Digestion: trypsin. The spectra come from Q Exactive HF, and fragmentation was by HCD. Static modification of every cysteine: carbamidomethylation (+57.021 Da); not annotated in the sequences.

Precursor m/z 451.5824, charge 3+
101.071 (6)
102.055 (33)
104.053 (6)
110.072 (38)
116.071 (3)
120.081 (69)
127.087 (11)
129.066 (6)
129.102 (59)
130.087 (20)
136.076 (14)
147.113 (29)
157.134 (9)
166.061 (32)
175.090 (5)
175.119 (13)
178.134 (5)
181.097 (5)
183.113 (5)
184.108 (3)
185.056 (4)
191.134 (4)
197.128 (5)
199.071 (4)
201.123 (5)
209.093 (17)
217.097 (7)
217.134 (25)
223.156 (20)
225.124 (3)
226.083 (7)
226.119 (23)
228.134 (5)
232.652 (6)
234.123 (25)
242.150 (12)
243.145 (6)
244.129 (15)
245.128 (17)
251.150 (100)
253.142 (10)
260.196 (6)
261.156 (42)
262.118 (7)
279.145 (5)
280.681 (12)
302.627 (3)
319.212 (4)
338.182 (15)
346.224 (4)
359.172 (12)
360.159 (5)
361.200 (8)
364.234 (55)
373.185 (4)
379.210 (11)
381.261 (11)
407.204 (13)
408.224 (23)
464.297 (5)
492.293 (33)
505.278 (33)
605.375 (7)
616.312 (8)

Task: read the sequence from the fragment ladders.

Precursor record: m/z 451.5824 | charge 3+ | neutral mass 1351.725 Da.

For the y series, read from the C-terminus and start from water plus a proton (19.018):
y1 147.113: +128.095 = K
y2 261.156: +114.043 = N
y3 408.224: +147.068 = F
y4 505.278: +97.054 = P
End of the y ladder to MH+: 847.45 = a gap, left open

The b ladder begins at 1.007 (a proton) and is read from the N-terminus:
b2 251.150: +250.143 = perhaps H + L/I (order unknown)
b3 364.234: +113.084 = L/I
b4 492.293: +128.059 = Q
b5 605.375: +113.082 = L/I

b 605.375 plus y 505.278 differs from the neutral mass plus two protons by 243.09 = perhaps D + Q, or E + N, or G + W (order unknown)

From these steps alone: (250.143 Da)LQL(243.09 Da)PFNK. Leu and Ile weigh the same, so both are written L.

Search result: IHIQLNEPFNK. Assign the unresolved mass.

250.143 = IH (calculated 250.143)
243.09 = NE (calculated 243.086)
Its calculated mass is 1351.725 Da, and the precursor gives 1351.725.

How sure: 0.99
Peaks accounted for:
y1	147.113
y2	261.156
y3	408.224
y4	505.278
y4^2	253.142
b2	251.150
b3	364.234
b4	492.293
b5	605.375
y1-H2O	129.102
y1-NH3	130.087
y2-H2O	243.145
y2-NH3	244.129
y5-H2O	616.312
b3-H2O	346.224
a2	223.156
a4	464.297
PF-CO internal	217.134
LN internal	228.134
FN-CO internal	234.123
IQ internal	242.150
PF internal	245.128
FN internal	262.118
PFN internal	359.172
HIQ internal	379.210
immonium Q	101.071
immonium E	102.055
immonium H	110.072
immonium F	120.081